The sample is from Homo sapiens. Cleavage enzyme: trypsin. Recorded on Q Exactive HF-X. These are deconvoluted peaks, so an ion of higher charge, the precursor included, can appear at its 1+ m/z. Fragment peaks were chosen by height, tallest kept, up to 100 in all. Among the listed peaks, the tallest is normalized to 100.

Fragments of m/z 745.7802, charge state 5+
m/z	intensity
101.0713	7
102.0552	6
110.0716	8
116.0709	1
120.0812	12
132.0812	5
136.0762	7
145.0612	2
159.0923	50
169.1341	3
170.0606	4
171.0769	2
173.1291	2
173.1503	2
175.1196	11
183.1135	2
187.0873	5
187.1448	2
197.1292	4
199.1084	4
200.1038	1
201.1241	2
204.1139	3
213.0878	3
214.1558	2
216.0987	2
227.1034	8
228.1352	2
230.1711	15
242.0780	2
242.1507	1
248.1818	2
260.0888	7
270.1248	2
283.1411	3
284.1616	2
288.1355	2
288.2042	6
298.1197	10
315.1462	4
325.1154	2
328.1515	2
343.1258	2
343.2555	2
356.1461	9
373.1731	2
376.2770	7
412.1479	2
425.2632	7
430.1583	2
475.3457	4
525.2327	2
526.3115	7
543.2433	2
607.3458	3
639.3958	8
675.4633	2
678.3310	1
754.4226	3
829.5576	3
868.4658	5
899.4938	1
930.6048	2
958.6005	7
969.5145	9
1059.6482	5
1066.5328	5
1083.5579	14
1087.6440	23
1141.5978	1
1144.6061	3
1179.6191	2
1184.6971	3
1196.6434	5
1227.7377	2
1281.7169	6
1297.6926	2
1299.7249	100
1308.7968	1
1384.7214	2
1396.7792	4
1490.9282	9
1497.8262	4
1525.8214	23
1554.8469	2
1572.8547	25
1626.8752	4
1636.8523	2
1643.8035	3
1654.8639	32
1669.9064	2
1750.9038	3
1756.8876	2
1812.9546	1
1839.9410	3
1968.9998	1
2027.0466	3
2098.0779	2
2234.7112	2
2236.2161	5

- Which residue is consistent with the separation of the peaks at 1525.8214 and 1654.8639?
  They sit 129.0425 apart, and that matches glutamate (E) (residue mass 129.0426).

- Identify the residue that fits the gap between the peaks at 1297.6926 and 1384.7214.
  For a gap of 87.0288, the match is serine (S), with residue mass 87.0320.

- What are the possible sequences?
  [TMT6plex]-IK[TMT6plex]EEEPDPEEWQLSGDSTLNTNDLTHLR (secure)

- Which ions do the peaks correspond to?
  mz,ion
175.1196,y(1)
288.2042,y(2)
425.2632,y(3)
526.3115,y(4)
639.3958,y(5)
754.4226,y(6)
868.4658,y(7)
969.5145,y(8)
1083.5579,y(9)
1196.6434,y(10)
1297.6926,y(11)
1384.7214,y(12)
1643.8035,y(15)
1756.8876,y(16)
343.2555,b(1)
829.5576,b(3)
958.6005,b(4)
1087.6440,b(5)
1184.6971,b(6)
1299.7249,b(7)
1396.7792,b(8)
1525.8214,b(9)
1654.8639,b(10)
1968.9998,b(12)
1066.5328,y(9)-NH3
1179.6191,y(10)-NH3
1281.7169,b(7)-H2O
1636.8523,b(10)-H2O
930.6048,a(4)
1059.6482,a(5)
1497.8262,a(9)
1626.8752,a(10)
145.0612,internal-SG
173.1291,internal-LS-CO
183.1135,internal-LS-H2O
199.1084,internal-EP-CO
201.1241,internal-LS
213.0878,internal-PD
214.1558,internal-QL-CO
216.0987,internal-NT
227.1034,internal-EP
228.1352,internal-LN
242.0780,internal-SGD-H2O
242.1507,internal-QL
260.0888,internal-SGD
315.1462,internal-WQ
356.1461,internal-EEP
373.1731,internal-LSGD
101.0713,immonium Q
102.0552,immonium E
110.0716,immonium H
159.0923,immonium W
230.1711,cleaved tag

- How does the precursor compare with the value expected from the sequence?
  The calculated m/z equals 745.7799; accordingly, the error equals +0.3 ppm.